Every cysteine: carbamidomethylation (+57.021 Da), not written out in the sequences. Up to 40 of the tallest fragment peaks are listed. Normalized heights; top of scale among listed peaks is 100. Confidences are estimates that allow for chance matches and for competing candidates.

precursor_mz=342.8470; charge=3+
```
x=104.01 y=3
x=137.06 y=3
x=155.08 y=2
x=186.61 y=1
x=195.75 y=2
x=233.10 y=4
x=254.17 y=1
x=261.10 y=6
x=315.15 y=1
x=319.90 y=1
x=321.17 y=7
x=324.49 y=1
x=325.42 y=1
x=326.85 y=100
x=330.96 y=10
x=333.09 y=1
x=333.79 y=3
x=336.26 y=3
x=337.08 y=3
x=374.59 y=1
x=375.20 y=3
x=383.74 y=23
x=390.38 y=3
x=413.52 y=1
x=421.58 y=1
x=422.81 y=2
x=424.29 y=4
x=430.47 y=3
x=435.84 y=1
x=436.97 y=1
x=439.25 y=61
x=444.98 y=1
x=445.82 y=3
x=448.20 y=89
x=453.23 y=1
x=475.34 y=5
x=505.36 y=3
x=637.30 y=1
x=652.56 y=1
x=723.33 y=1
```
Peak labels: 326.85 is y5++ | 448.20 is y7++ | 439.25 is y7-H2O++ | 383.74 is y6++ | 261.10 is b2+ | 233.10 is a2+ | 375.20 is b3+ | 337.08 is precursor-H2O+++ | 137.06 is y1-H2O+ | 505.36 is y4+ | 390.38 is y3+
ID: MENFDK[Label:13C(6)15N(2)]VK[Label:13C(6)15N(2)]
Confidence: 99%
Mods: a heavy SILAC label on K6 and a heavy SILAC label on K8
Chemical formula: C32[13C]12H71N7[15N]4O14S
Calculated mass: 1025.5187 Da
Precursor error: +0.5 ppm
Share of listed intensity explained: 82%
Cleavages seen: 5 of 7
Measured neutral mass: 1025.519 Da
Residues the ladder does not order: K6-K8

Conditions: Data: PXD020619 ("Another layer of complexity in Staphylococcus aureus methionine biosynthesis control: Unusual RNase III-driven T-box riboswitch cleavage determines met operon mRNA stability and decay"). This one is from Staphylococcus aureus subsp. aureus str. Newman. The protein sample was treated with trypsin for digestion. The fragmentation method was CID. Fragment m/z values are accurate only to about 0.5.